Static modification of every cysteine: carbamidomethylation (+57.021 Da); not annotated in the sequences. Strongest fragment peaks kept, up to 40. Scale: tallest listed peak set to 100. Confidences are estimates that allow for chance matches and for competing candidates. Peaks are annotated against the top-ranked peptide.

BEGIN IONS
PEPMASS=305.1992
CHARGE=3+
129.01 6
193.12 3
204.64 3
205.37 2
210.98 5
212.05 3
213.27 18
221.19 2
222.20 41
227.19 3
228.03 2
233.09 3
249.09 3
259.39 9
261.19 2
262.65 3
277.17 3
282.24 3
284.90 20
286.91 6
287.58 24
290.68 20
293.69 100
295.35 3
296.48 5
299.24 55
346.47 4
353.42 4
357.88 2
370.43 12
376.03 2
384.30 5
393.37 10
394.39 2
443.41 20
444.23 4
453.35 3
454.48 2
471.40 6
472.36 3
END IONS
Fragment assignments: y3 +AKK (346.47) | y4 +P (443.41) | y4^2 (222.20) | y8^2 (393.37) | b4 (370.43) | b5 +T (471.40) | b6^2 +P (284.90) | y4 13C (444.23)
Potential peptides:
* KAVATPAKK, 99%
Formula: C41H76N12O11
Theoretical neutral mass: 912.5757 Da
Mass error: +0.1 ppm
Explained intensity: 28%
Backbone bonds with an ion: 4 of 8
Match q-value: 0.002
Source protein: Nucleolin (Ncl, P09405)
Location: 88-96
Taxon: Mus musculus

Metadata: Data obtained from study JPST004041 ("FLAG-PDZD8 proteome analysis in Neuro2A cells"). Sampled organism(s): Mus musculus. Conditions of this sample: strain: Neuro2A; material: cells; extract: anti-FLAG immunoprecipitate, SDS-PAGE. enzyme=trypsin. Spectra from LTQ Orbitrap. Expect fragment mass errors of up to 0.5 m/z.